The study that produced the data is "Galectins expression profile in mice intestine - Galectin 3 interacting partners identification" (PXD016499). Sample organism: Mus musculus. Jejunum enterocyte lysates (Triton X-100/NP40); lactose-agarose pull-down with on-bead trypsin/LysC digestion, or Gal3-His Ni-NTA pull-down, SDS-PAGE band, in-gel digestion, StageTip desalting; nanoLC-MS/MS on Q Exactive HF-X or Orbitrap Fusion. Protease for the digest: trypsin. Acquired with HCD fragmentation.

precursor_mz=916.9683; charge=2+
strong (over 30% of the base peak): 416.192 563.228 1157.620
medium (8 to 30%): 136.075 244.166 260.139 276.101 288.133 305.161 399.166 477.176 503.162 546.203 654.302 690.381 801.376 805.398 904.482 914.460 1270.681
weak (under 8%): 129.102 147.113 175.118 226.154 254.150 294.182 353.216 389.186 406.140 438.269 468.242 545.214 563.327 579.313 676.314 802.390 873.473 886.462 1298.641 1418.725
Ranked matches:
- (+26.02)-NFQM(+15.99)IPGVVDGEFLPK, probability 0.80
Neutral mass: 1831.922 Da
Assignments: y11 = 1157.62 | b4 = 563.23 | b3 = 416.19 | y2 = 244.17 | a2 = 260.14 | b4-NH3 = 546.20 | b2 = 288.13 | y6 = 690.38 | y8 = 904.48 | internal QM(+15.99) = 276.10 | b3-NH3 = 399.17 | internal PGVVD = 468.24 | y8-H2O = 886.46 | y1-H2O = 129.10 | y11^2 = 579.31 | b5 = 676.31 | b4-H2O = 545.21 | internal PGV = 254.15 | y1 = 147.11 | internal PGVV = 353.22 | y2-H2O = 226.15 | internal QM(+15.99)I = 389.19